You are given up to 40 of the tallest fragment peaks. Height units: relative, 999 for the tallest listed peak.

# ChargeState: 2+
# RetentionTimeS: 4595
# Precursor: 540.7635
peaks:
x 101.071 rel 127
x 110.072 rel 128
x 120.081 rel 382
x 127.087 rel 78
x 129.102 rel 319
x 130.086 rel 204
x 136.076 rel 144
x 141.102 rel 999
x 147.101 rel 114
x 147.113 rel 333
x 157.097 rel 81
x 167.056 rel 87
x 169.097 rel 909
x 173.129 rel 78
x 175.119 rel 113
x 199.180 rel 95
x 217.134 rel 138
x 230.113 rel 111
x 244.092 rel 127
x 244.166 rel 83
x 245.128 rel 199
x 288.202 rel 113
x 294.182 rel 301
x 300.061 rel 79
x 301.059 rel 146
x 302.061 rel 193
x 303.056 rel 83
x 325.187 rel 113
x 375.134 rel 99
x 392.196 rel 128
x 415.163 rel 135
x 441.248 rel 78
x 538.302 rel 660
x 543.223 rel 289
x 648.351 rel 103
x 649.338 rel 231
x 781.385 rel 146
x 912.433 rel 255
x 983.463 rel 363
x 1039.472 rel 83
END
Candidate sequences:
1. PAMDQPFFK - firm, 99%
Modified residues: none
Molecular formula: C51H73N11O13S
Calculated mass: 1079.5110 Da
Mass error: +1.3 ppm
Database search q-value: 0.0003
Organism: Chlamydomonas reinhardtii
Measured neutral mass: 1079.512 Da
Stretches of unproven order: none
Annotation:
147.113  y1
294.182  y2
441.248  y3
538.302  y4
781.385  y6
912.433  y7
983.463  y8
169.097  b2
415.163  b4
543.223  b5
129.102  y1-18
130.086  y1-17
649.338  y5-17
141.102  a2
217.134  internal PF-28
244.092  internal DQ
245.128  internal PF
375.134  internal MDQ
392.196  internal PFF
101.071  imm. Q
120.081  imm. F

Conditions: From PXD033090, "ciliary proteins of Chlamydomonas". Biological source: Chlamydomonas reinhardtii. Cilia isolated by pH shock deciliation and sucrose gradient; RIPA lysis, acetone precipitation, reduction/alkylation, trypsin digestion in SDC; nano-LC C18 (EASY-nLC1200) on Q Exactive HF-X, DDA top 20 HCD; label-free quantification. The sample: strain: 21gr (CC-1690, mt+); genotype: wild type; material: cilia. Peptides were generated by digestion with trypsin. Fragmented using HCD.